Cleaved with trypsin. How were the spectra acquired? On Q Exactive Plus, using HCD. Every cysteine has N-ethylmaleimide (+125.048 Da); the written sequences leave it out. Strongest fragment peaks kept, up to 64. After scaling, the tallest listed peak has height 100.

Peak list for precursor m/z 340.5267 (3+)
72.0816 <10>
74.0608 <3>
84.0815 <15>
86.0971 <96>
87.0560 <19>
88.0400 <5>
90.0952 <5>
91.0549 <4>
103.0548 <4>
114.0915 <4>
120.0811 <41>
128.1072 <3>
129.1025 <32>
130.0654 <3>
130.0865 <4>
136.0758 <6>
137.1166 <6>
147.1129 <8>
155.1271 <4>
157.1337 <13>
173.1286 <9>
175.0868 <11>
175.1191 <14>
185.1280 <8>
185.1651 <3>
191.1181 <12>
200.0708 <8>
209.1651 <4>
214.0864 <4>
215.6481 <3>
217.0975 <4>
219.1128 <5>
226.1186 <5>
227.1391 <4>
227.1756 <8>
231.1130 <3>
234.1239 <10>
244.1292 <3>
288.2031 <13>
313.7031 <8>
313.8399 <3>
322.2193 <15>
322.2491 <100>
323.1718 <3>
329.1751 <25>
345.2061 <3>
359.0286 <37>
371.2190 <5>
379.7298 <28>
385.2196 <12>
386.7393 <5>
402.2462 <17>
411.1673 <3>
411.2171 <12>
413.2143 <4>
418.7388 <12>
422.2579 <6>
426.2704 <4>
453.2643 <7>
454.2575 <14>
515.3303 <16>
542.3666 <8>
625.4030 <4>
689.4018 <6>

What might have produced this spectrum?
NFDKLNIR
Reliability: 99%

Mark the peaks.
175.1191 is y1, 288.2031 is y2, 402.2462 is y3, 515.3303 is y4, 322.2193 is y5^2, 379.7298 is y6^2, 453.2643 is y7^2, 385.2196 is y3-NH3, 313.7031 is y5-NH3^2, 371.2190 is y6-NH3^2, 87.0560 is a1, 234.1239 is a2, 84.0815 is immonium K-NH3, 86.0971 is immonium L/I, 88.0400 is immonium D, 120.0811 is immonium F